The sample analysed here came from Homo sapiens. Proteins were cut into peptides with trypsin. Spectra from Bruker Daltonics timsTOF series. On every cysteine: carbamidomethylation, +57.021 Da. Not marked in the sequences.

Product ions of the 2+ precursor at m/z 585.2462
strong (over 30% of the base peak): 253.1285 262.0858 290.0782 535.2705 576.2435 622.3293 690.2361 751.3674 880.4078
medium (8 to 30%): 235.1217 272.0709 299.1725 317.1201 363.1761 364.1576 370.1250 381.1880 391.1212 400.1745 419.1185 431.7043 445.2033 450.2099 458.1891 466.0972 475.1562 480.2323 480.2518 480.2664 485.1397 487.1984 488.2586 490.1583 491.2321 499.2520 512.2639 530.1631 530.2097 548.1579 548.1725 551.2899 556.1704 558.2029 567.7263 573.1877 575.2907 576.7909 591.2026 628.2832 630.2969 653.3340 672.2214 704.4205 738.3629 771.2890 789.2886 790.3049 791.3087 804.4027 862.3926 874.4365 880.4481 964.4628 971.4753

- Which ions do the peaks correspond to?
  {"y2": 253.1285, "y3": 381.1880, "y4": 480.2518, "y5": 551.2899, "y6": 622.3293, "y7": 751.3674, "y8": 880.4078, "b2": 290.0782, "b3": 419.1185, "b4": 548.1579, "b6": 690.2361, "y3-18": 363.1761, "y3-17": 364.1576, "y8-18": 862.3926, "y8-18(2+)": 431.7043, "b2-18": 272.0709, "b6-18": 672.2214, "b7-18": 771.2890, "a2": 262.0858, "a3": 391.1212, "p-18(2+)": 576.2435}

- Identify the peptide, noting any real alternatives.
  CEEEAAVQPH
Conf.: firm

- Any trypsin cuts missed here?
  No site was missed.

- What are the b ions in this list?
  b2, b3, b4 and b6.